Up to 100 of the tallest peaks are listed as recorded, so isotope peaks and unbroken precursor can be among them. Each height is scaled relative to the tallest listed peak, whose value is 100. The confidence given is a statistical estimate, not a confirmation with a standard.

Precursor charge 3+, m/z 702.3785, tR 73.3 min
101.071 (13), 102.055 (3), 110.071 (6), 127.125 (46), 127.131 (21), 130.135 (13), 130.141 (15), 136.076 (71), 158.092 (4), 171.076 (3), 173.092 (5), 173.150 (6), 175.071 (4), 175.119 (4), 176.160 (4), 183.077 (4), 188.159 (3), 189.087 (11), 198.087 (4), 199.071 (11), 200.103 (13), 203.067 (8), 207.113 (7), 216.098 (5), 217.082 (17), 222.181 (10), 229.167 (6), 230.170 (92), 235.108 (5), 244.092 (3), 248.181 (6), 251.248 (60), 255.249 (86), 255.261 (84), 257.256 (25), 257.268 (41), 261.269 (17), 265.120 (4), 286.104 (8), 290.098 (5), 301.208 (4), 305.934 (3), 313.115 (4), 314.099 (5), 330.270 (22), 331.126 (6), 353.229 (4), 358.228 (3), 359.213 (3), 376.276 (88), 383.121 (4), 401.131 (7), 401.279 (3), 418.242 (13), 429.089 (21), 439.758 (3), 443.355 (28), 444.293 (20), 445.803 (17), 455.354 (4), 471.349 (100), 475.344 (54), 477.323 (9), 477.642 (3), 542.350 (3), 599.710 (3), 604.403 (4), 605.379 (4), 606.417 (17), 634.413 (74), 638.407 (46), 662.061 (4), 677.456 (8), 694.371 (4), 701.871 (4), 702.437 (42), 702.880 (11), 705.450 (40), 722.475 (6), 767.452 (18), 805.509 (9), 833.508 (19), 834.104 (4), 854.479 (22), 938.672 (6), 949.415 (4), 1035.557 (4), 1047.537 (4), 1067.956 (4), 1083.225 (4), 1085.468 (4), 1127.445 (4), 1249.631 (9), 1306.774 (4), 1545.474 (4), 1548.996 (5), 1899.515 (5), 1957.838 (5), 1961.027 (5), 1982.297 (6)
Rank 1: K[TMT6plex]IYAQSDSESEYVK[TMT6plex]
Probability correct: 0.99
Other contenders: -
Molecular formula: C88[13C]8H151N19[15N]2O31; Theoretical neutral mass: 2104.1094 Da; Precursor error: +2.0 ppm; Bonds covered: 9 of 13; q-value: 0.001; Precursor neutral mass: 2104.114 Da; Residues the ladder does not order: K1-I2, S6-E9
Peak identities: 101.07: imm(Q) | 102.06: imm(E) | 127.13: reporter ion | 127.13: reporter ion | 130.14: reporter ion | 130.14: reporter ion | 136.08: imm(Y) | 175.07: internal SD-CO | 189.09: internal SE-CO | 198.09: internal QS-H2O | 199.07: internal SE-H2O | 200.10: internal AQ | 203.07: internal SD | 207.11: internal YA-CO | 216.10: internal QS | 217.08: internal SE | 230.17: cleaved tag | 235.11: internal YA | 290.10: internal SDS | 313.12: internal QSD-H2O | 330.27: a1 | 331.13: internal QSD | 353.23: b4^2 | 376.28: y1 | 443.36: a2 | 471.35: b2 | 475.34: y2 | 606.42: a3 | 634.41: b3 | 638.41: y3 | 677.46: a4 | 705.45: b4 | 767.45: y4 | 805.51: a5 | 833.51: b5 | 854.48: y5

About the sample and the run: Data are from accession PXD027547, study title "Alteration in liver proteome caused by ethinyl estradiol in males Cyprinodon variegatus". The origin of the sample is Cyprinodon variegatus. Conditions of this sample: run type: fraction series; material: liver; sex: male; TMT mix: 5 ethinyl estradiol 100 ng/L pools and 5 solvent control (DMSO) pools; time: 7 days exposure. The protease here was trypsin. Acquisition was done on LTQ Orbitrap Elite.